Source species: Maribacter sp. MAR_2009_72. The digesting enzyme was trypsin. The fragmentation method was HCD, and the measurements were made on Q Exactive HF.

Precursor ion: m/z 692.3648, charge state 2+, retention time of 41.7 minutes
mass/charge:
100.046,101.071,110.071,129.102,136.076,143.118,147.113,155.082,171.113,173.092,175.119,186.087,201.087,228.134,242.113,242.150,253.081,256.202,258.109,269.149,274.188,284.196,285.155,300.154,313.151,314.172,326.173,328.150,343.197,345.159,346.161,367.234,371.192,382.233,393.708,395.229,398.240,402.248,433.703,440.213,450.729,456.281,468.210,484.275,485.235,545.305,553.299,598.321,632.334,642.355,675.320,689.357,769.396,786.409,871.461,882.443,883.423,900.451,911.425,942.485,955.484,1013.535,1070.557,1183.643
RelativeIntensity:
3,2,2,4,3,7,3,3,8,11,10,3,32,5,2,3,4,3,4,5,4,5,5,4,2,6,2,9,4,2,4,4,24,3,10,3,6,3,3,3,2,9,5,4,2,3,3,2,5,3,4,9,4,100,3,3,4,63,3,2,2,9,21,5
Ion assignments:
y1 +R: 175.119
y2 +V: 274.188
y3 +Q: 402.248
y4 +E(+14.02): 545.305
y5 +S: 632.334
y6 +G: 689.357
y7 +P: 786.409
y7++: 393.708
y8 +N: 900.451
y8++: 450.729
y9 +I: 1013.535
y10 +G: 1070.557
y11 +L: 1183.643
b2 +AE: 201.087
b3 +L: 314.172
b4 +G: 371.192
b5 +I: 484.275
b6 +N: 598.321
y8-H2O: 882.443
y8-NH3: 883.423
a2: 173.092
a4: 343.197
a5: 456.281
int LG-CO: 143.118
int PG: 155.082
int LG: 171.113
int IN: 228.134
int PGS: 242.113
int LGI: 284.196
int GIN: 285.155
int ELG: 300.154
int LGIN: 398.240
Imm-Q: 101.071
Shortlist:
1) AELGINPGSE(+14.02)QVR (90%)
PTMs: methylation on E10
Chemical formula: C58H98N18O21
Monoisotopic mass: 1382.7154 Da
Explained intensity: 79%
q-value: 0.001
Neutral mass: 1382.715 Da